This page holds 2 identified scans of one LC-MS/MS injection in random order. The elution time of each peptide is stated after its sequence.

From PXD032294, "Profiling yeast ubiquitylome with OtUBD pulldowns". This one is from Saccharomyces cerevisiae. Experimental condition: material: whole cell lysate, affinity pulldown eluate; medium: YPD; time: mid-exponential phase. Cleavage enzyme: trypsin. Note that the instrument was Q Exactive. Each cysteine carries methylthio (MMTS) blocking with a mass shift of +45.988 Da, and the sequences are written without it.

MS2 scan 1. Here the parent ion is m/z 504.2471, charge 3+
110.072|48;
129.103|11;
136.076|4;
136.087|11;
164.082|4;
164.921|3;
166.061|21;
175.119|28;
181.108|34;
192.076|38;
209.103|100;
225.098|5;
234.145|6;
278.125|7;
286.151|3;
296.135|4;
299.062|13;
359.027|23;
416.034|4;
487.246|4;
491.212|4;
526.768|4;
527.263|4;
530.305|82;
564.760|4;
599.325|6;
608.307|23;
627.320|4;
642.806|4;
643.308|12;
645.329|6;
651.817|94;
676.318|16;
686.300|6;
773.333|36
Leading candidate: AHSYHNRN(deam)GGLQR
Probability: 99%
Assigned peaks:
b2 209.10
y11++ 651.82
y5 530.31
H immonium 110.07
a2 181.11
y1 175.12
y10++ 608.31
y11-NH3++ 643.31
b3-H2O 278.13
y6 645.33
HS internal 225.10
b3 296.14
b8++ 491.21
y11-H2O++ 642.81
y9++ 526.77
Y immonium 136.08
y2-NH3 286.15
RT (min): 21.1

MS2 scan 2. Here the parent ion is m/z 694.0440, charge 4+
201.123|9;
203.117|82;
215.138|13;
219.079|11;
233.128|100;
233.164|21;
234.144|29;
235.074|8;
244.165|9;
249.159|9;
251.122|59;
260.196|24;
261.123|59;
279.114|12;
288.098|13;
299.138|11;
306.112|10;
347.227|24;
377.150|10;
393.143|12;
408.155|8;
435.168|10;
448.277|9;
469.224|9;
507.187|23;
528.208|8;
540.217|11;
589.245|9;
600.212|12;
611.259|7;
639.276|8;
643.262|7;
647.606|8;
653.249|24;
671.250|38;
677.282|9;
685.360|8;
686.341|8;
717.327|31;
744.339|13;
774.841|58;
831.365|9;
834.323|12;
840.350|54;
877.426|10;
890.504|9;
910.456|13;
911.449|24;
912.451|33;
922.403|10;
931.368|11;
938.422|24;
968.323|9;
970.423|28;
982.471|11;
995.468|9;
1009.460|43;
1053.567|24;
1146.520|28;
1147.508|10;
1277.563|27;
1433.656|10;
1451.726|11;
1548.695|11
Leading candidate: FMSSM(ox)AYPYMN(deam)GVMHAGHCFTLSK
Probability: 98%
Assigned peaks:
YP-CO internal 233.13
a2 251.12
YP internal 261.12
y14++ 774.84
y15++ 840.35
y9 1009.46
b6 671.25
y13++ 717.33
y2 234.14
y10 1146.52
y17++ 970.42
y11 1277.56
y8 938.42
b6-H2O 653.25
y3 347.23
PYMN(deam) internal 507.19
TL internal 215.14
y6 744.34
b5 600.21
SSM(ox)A internal 393.14
b2 279.11
b7 834.32
y14 1548.70
MS internal 219.08
b8 931.37
MSS internal 306.11
b4-H2O 435.17
y13 1433.66
LS internal 201.12
y15-H2O++ 831.37
y4 448.28
b18+++ 677.28
y11++ 639.28
SM(ox) internal 235.07
a6 643.26
RT (min): 134.1